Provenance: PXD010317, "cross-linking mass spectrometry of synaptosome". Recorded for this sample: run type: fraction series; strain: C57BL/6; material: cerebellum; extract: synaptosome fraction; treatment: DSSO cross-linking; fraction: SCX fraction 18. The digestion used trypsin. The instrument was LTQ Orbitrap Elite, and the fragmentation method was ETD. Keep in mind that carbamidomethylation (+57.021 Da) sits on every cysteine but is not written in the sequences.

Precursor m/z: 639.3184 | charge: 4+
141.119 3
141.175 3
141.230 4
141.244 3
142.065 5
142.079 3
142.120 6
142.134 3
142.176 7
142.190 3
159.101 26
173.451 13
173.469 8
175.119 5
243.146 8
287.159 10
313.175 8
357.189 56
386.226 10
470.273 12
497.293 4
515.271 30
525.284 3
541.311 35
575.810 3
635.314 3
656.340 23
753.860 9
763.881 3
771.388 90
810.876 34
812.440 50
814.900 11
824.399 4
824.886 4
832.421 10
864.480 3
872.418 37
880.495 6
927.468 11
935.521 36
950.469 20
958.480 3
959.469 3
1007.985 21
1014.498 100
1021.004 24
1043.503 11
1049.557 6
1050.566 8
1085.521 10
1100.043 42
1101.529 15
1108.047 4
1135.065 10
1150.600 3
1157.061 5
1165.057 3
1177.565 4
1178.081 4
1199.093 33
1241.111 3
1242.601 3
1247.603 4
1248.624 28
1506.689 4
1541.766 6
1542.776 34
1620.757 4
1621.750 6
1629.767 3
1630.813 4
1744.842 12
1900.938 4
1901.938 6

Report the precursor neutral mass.
Evaluating 4 × (m/z − 1.00728) gives 2553.244 Da.

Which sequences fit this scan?
QPNLADRDSMPYTNAVIHEVQR
Probability: 0.99

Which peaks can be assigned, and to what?
  159.101 z1
  175.119 y1
  243.146 c2
  287.159 z2
  357.189 c3
  386.226 z3
  470.273 c4
  515.271 z4
  525.284 z9++
  541.311 c5
  575.810 z10++
  656.340 c6
  753.860 c13++
  771.388 z13++
  810.876 c14++
  812.440 c7
  814.900 z14++
  864.480 z7
  872.418 z15++
  927.468 c8
  935.521 z8
  950.469 z16++
  1007.985 z17++
  1014.498 c9
  1021.004 c18++
  1043.503 z18++
  1049.557 z9
  1050.566 z9+H
  1085.521 c19++
  1100.043 z19++
  1135.065 c20++
  1150.600 z10
  1157.061 z20++
  1199.093 c21++
  1242.601 c11
  1506.689 c13
  1541.766 z13
  1542.776 z13+H
  1620.757 c14
  1621.750 c14 isotope
  1744.842 z15+H
  1900.938 z16+H
  1901.938 z16+H isotope

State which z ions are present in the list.
z1, z2, z3, z4, z7, z8, z9, z10, z13, z14, z15, z16, z17, z18, z19 and z20.

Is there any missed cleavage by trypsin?
Missed after R7; count 1.

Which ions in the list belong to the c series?
c2, c3, c4, c5, c6, c7, c8, c9, c11, c13, c14, c18, c19, c20 and c21.